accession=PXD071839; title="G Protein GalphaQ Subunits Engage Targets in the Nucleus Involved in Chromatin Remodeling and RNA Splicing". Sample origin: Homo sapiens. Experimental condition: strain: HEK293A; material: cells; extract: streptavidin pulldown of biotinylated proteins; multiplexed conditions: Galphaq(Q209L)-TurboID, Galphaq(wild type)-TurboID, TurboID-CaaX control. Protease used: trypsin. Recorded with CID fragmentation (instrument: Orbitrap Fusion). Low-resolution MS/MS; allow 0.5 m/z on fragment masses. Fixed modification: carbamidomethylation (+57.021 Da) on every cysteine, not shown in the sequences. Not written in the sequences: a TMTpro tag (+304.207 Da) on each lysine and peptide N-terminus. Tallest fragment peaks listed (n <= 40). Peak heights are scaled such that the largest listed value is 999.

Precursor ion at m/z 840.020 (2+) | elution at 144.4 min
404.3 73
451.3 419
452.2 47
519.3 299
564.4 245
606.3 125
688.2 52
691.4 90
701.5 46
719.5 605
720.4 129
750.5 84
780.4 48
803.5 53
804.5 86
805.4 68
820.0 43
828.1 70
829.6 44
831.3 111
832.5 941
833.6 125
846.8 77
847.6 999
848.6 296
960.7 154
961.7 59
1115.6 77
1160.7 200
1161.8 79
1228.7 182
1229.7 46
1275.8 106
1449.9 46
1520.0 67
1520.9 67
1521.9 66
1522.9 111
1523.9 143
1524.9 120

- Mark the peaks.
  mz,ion
451.3,y1
564.4,y2
750.5,y3
847.6,y4
960.7,y5
1160.7,y7
1275.8,y8
404.3,b1
519.3,b2
606.3,b3
719.5,b4
832.5,b5
1115.6,b7
1228.7,b8
829.6,y4-H2O
701.5,b4-H2O
691.4,a4
804.5,a5
831.3,precursor-H2O 2+
452.2,y1 M+1
720.4,b4 M+1
833.6,b5 M+1
848.6,y4 M+1
961.7,y5 M+1
1161.8,y7 M+1
1229.7,b8 M+1

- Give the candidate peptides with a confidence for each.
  {"VDSLIPWIK": "very strong"}

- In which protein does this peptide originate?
  Microtubule-actin cross-linking factor 1, isoforms 1/2/3/4/5 (MACF1, Q9UPN3), residues 323 to 331.